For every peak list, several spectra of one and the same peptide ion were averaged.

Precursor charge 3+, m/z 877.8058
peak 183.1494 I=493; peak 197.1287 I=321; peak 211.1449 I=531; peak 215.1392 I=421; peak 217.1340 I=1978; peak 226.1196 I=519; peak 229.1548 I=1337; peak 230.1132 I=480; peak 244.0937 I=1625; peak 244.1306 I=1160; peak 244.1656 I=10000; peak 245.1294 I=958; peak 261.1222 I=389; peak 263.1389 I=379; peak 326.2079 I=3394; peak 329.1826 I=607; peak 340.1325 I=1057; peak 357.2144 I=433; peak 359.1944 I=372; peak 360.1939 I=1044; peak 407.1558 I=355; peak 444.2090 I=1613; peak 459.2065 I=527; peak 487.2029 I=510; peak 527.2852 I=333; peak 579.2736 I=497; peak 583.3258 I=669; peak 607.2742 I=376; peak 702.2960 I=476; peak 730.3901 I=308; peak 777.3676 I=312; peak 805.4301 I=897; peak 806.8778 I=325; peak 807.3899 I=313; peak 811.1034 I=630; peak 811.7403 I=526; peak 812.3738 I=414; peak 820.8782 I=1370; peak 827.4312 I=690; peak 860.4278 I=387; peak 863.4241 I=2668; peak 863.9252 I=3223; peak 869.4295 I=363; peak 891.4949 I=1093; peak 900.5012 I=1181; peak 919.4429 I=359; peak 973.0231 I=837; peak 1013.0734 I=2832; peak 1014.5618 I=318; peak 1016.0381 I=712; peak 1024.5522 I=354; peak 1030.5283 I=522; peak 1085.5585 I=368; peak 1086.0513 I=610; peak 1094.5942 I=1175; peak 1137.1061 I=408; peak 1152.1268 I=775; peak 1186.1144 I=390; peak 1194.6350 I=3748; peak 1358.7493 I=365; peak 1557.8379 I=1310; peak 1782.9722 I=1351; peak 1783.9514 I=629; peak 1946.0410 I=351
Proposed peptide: SIQDYPKPGILFRDVTSLLEDPK - 90%
Chemical formula: C120H191N29O37 | Intensity explained: 47% | Protein match: Adenine phosphoribosyltransferase (apt, P69503) | Taxon: Escherichia coli
Assignments: QD internal (244.09) | y(2)+ (244.17) | YP internal (261.12) | b(3)+ (329.18) | y(3)+ (359.19) | QDY internal (407.16) | b(4)+ (444.21) | a(5)+ (579.27) | b(5)+ (607.27) | y(21)+++ (811.10) | y(16)-H2O++ (891.49) | y(16)++ (900.50) | y(18)++ (1013.07) | b(18)++ (1016.04) | y(19)++ (1094.59) | b(20)++ (1137.11) | y(20)++ (1152.13) | b(21)-NH3++ (1186.11) | b(21)++ (1194.64) | y(16)-NH3+ (1782.97) | y(16)-NH3+ iso1 (1783.95)

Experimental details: Biological source: Escherichia coli. Ions fragmented via HCD.